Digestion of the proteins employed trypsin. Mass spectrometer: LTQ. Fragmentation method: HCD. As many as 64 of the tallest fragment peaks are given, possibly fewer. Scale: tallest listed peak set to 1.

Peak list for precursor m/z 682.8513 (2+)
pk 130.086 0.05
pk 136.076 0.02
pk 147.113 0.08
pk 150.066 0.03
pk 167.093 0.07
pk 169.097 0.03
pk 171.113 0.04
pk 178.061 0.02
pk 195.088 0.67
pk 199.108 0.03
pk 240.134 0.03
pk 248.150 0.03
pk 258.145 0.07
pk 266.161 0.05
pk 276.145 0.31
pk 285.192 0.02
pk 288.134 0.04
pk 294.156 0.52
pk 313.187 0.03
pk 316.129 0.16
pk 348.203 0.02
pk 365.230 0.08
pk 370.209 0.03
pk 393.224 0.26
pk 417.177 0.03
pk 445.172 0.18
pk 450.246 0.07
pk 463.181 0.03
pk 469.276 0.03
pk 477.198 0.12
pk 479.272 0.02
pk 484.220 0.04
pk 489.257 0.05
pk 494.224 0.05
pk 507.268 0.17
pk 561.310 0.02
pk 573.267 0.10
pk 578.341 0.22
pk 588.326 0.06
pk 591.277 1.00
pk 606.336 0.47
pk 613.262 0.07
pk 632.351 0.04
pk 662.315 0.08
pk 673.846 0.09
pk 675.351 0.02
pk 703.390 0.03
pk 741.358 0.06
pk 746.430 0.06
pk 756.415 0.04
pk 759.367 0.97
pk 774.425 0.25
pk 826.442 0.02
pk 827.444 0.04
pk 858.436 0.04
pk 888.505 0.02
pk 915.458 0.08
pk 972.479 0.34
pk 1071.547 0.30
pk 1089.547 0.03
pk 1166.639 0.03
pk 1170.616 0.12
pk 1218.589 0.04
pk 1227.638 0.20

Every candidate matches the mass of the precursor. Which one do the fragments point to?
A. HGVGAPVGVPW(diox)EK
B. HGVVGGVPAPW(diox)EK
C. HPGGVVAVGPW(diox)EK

B
A count of matched b and y ions gives 12 for A, 21 for B and 7 for C.

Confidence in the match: very likely
Fragment matches: 147.113: y1, 494.224: y3, 591.277: y4, 662.315: y5, 759.367: y6, 858.436: y7, 915.458: y8, 972.479: y9, 1071.547: y10, 1170.616: y11, 1227.638: y12, 195.088: b2, 294.156: b3, 393.224: b4, 450.246: b5, 507.268: b6, 606.336: b7, 703.390: b8, 774.425: b9, 1089.547: b11, 1218.589: b12, 130.086: y1-17, 258.145: y2-18, 477.198: y3-17, 573.267: y4-18, 741.358: y6-18, 276.145: b3-18, 489.257: b6-18, 588.326: b7-18, 756.415: b9-18, 167.093: a2, 266.161: a3, 365.230: a4, 479.272: a6, 578.341: a7, 746.430: a9, 673.846: parent-18(2+), 169.097: PA internal, 288.134: PW(diox)-28 internal, 313.187: GVVG internal, 316.129: PW(diox) internal, 445.172: PW(diox)E internal, 484.220: PAPW(diox) internal, 613.262: PAPW(diox)E internal